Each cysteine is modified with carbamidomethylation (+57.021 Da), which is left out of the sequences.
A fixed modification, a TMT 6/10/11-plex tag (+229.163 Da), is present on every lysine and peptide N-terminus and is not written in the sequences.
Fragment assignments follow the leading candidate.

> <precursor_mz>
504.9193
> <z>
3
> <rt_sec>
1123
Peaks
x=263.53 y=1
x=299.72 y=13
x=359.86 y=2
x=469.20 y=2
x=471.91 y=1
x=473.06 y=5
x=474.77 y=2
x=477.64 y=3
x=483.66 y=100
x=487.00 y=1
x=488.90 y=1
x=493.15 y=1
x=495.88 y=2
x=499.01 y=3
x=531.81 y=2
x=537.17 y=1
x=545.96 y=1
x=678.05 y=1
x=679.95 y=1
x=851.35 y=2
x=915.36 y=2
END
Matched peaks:
915.36	y8
483.66	b2
299.72	b3²⁺
499.01	prec-H2O³⁺
Call: RPDGSSFNM[Oxidation]TR
Match confidence: 90%
PTMs: oxidation on M9
Chemical formula: C59[13C]4H102N19[15N]O21S
Monoisotopic mass: 1511.7354 Da
Protein: Fructose-bisphosphate aldolase (Aldoa, A6ZI44)
Protein positions: 5-15
Species: Mus musculus
Precursor neutral mass: 1511.736 Da
Order taken from the database: R1-P2, G4-R11

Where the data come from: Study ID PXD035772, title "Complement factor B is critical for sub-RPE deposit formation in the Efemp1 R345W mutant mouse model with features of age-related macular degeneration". The sample originates from Mus musculus. The proteins underwent trypsin digestion. Measured on Orbitrap Fusion Lumos (CID). Fragment masses are of low resolution, good to about 0.5 m/z.